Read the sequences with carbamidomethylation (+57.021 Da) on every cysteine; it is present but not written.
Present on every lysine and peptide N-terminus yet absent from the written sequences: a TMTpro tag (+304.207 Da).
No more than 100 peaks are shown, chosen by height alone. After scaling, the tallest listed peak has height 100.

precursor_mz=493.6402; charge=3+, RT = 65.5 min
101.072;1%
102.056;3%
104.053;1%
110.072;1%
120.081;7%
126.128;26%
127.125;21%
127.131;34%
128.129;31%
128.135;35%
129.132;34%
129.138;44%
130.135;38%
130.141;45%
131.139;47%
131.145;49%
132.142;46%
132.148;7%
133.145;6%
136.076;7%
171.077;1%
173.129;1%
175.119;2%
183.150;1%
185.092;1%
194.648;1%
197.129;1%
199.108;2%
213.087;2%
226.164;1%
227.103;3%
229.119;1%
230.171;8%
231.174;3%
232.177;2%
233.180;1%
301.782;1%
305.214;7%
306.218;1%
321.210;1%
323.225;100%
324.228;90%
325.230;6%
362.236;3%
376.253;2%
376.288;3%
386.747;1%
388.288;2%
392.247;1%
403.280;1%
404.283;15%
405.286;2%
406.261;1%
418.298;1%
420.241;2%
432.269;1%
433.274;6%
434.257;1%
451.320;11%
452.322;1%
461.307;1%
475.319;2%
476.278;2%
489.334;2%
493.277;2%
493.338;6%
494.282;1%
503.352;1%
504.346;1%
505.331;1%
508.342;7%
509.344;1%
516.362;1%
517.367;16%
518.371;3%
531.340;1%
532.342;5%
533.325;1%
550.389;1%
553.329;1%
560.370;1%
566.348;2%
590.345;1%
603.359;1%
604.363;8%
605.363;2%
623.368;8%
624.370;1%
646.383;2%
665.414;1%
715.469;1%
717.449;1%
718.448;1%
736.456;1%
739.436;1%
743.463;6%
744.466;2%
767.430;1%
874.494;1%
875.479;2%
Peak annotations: 451.320 [y1 +K] | 226.164 [y1++] | 550.389 [y2 +V] | 665.414 [y3 +D] | 376.253 [b1 +A] | 489.334 [b2 +I] | 604.363 [b3 +D] | 717.449 [b4 +L] | 305.214 [whole tag] | 126.128 [reporter] | 127.125 [reporter] | 127.131 [reporter] | 128.129 [reporter] | 128.135 [reporter] | 129.132 [reporter] | 129.138 [reporter] | 130.135 [reporter] | 130.141 [reporter] | 131.139 [reporter] | 131.145 [reporter] | 132.142 [reporter] | 132.148 [reporter] | 133.145 [reporter] | 306.218 [whole tag isotope] | 452.322 [y1 isotope] | 605.363 [b3 isotope] | 718.448 [b4 isotope]
Best match: AIDLPDVK
How sure: highly likely
Bond coverage: 7 of 7 | Observed mass: 1477.899 Da | Order not fixed by the main ion series: none

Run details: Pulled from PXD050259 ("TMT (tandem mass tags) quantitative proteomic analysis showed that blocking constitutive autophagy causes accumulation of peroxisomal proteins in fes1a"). In terms of species, the sample is from Arabidopsis thaliana. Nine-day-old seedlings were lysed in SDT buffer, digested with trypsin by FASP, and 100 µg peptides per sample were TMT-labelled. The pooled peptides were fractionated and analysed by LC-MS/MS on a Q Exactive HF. Recorded for this sample: material: seedlings; medium: MS solid medium. Peptides were produced with trypsin as the protease. Instrument and fragmentation method: Q Exactive HF, HCD.